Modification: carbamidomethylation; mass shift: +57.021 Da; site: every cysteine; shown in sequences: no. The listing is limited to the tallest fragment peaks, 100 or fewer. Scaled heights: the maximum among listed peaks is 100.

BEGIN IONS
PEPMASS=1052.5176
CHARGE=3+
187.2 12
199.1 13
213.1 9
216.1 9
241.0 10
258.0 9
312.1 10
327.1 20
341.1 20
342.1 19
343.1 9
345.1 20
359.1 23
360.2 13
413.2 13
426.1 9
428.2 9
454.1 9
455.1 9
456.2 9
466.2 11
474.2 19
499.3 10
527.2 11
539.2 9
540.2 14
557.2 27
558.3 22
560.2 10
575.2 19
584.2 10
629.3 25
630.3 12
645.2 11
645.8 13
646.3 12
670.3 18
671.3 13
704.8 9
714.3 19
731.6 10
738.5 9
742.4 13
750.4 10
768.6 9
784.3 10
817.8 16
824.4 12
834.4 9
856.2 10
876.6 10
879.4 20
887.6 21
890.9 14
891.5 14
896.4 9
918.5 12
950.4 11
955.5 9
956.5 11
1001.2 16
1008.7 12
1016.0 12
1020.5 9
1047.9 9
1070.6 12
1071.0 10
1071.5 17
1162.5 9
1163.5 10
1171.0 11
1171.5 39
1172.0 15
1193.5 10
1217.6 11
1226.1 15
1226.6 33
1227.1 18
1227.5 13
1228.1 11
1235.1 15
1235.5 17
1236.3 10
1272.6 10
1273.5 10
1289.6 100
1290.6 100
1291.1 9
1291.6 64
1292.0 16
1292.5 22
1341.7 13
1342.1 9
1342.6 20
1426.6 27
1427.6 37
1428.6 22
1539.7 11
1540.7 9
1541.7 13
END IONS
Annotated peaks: 466.2 [y3 +YQR] | 629.3 [y4 +Y] | 742.4 [y5 +I] | 879.4 [y6 +H] | 950.4 [y7 +A] | 1289.6 [y10 +PNQ] | 645.2 [y10++] | 1426.6 [y11 +H] | 1539.7 [y12 +L] | 834.4 [y13++ +Q] | 890.9 [y14++ +L] | 955.5 [y15++ +E] | 1020.5 [y16++ +E] | 1070.6 [y17++ +T] | 1171.0 [y19++ +SL] | 1235.1 [y20++ +Q] | 1291.1 [y21++ +I] | 1341.7 [y22++ +T] | 345.1 [b3 +DTQ] | 474.2 [b4 +E] | 575.2 [b5 +T] | 1427.6 [b24++] | 1272.6 [y10-NH3] | 199.1 [b2-H2O] | 327.1 [b3-H2O] | 456.2 [b4-H2O] | 557.2 [b5-H2O] | 670.3 [b6-H2O] | 630.3 [y4 isotope] | 1290.6 [y10 isotope] | 1540.7 [y12 isotope]
Best match: DTQETIQSLTEELQLHPNQAHIYYQR
Probability: 99%
Chemical formula: C137H211N39O47 | Bonds covered: 19 of 25 | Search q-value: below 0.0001 | Protein match: Tetratricopeptide TPR_2 (Tery_3314, Q10ZA6) | Species: Trichodesmium erythraeum | Observed mass: 3154.531 Da

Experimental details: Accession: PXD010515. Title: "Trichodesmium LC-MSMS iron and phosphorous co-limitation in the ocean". The sample was sourced from Trichodesmium erythraeum IMS101. Sample conditions: strain: IMS101. enzyme=trypsin. Mass spectrometer used: Orbitrap Fusion. Fragments were measured at unit resolution, so match them within 0.5 m/z.